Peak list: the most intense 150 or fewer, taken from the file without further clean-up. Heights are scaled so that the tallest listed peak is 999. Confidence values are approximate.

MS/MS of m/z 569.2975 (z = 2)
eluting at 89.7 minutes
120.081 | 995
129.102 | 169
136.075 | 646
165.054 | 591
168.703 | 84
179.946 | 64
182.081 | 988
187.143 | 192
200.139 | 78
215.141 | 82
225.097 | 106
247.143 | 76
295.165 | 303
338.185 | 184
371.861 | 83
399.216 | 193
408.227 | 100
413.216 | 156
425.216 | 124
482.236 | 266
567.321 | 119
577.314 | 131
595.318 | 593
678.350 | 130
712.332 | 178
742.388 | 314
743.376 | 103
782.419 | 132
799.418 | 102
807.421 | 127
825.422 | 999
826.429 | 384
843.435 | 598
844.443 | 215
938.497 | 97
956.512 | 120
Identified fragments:
y1: 182.081
y2: 295.165
b3: 338.185
b4: 425.216
b5: 482.236
b6: 595.318
b7: 742.388
b8: 843.435
b9: 956.512
b6-H2O: 577.314
b8-H2O: 825.422
b8-H2O 2+: 413.216
a6: 567.321
int(TL-CO): 187.143
int(TL): 215.141
int(SH): 225.097
Imm-F: 120.081
Imm-Y: 136.075
b8-H2O M+1: 826.429
b8 M+1: 844.443
Possible peptides:
1. LSHSGIFTLY: 0.99
Monoisotopic mass: 1136.5866 Da; Share of listed intensity explained: 77%; Bond coverage: 7 of 9; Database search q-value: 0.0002; Neutral mass: 1136.580 Da; Termini: one end was not made by the enzyme; Stretches of unproven order: L1-H3

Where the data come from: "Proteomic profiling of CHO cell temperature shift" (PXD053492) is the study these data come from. Sample from Cricetulus griseus. Sample conditions: strain: CHO-K1 (monoclonal antibody producing); material: cells; medium: SFM-II; treatment: 37 °C (no shift). The digest was prepared with trypsin. Mass spectrometer Orbitrap Eclipse, fragmentation HCD.